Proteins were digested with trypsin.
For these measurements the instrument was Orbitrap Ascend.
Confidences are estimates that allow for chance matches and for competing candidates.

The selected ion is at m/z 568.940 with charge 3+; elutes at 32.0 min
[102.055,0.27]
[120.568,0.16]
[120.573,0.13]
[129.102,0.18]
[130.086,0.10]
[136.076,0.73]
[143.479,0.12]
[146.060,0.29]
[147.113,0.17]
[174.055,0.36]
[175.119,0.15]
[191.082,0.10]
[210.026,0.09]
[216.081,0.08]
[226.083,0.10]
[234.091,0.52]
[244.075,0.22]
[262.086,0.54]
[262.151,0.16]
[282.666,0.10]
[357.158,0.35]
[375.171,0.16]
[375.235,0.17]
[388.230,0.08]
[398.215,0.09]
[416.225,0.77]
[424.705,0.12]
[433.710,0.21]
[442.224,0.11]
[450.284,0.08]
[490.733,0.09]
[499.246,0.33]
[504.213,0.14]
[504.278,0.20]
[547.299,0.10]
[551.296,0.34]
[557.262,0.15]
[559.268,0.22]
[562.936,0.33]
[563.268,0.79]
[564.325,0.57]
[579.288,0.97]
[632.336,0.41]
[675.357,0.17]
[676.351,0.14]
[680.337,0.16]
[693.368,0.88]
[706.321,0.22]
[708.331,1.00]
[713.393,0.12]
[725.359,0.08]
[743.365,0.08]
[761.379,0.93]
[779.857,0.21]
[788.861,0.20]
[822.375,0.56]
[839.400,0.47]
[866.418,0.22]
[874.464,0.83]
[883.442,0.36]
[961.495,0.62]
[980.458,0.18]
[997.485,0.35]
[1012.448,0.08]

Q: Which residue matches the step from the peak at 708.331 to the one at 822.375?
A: The distance between the peaks is 114.044, which fits the residue mass of asparagine (N), 114.043.

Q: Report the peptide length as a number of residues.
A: Residues: 13.

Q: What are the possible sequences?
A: RASTYENW[Trp->Kynurenin]ENRFK [strong]

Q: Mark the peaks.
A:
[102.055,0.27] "Imm-E"
[120.568,0.16] "n/a"
[120.573,0.13] "n/a"
[129.102,0.18] "y1-H2O"
[130.086,0.10] "y1-NH3"
[136.076,0.73] "Imm-Y"
[143.479,0.12] "n/a"
[146.060,0.29] "n/a"
[147.113,0.17] "y1"
[174.055,0.36] "n/a"
[175.119,0.15] "n/a"
[191.082,0.10] "n/a"
[210.026,0.09] "n/a"
[216.081,0.08] "n/a"
[226.083,0.10] "n/a"
[234.091,0.52] "n/a"
[244.075,0.22] "n/a"
[262.086,0.54] "n/a"
[262.151,0.16] "n/a"
[282.666,0.10] "y4 2+"
[357.158,0.35] "n/a"
[375.171,0.16] "n/a"
[375.235,0.17] "n/a"
[388.230,0.08] "a4"
[398.215,0.09] "b4-H2O"
[416.225,0.77] "b4"
[424.705,0.12] "n/a"
[433.710,0.21] "y6-NH3 2+"
[442.224,0.11] "y6 2+"
[450.284,0.08] "y3"
[490.733,0.09] "y7-NH3 2+"
[499.246,0.33] "y7 2+"
[504.213,0.14] "n/a"
[504.278,0.20] "n/a"
[547.299,0.10] "y4-NH3"
[551.296,0.34] "a5"
[557.262,0.15] "n/a"
[559.268,0.22] "n/a"
[562.936,0.33] "precursor-H2O 3+"
[563.268,0.79] "precursor-NH3 3+"
[564.325,0.57] "y4"
[579.288,0.97] "b5"
[632.336,0.41] "n/a"
[675.357,0.17] "y5-H2O"
[676.351,0.14] "n/a"
[680.337,0.16] "a6"
[693.368,0.88] "y5"
[706.321,0.22] "b11 2+"
[708.331,1.00] "b6"
[713.393,0.12] "n/a"
[725.359,0.08] "n/a"
[743.365,0.08] "n/a"
[761.379,0.93] "n/a"
[779.857,0.21] "b12 2+"
[788.861,0.20] "n/a"
[822.375,0.56] "b7"
[839.400,0.47] "n/a"
[866.418,0.22] "y6-NH3"
[874.464,0.83] "n/a"
[883.442,0.36] "y6"
[961.495,0.62] "n/a"
[980.458,0.18] "y7-NH3"
[997.485,0.35] "y7"
[1012.448,0.08] "b8"

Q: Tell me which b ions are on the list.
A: b4, b5, b6, b7, b8, b11 and b12.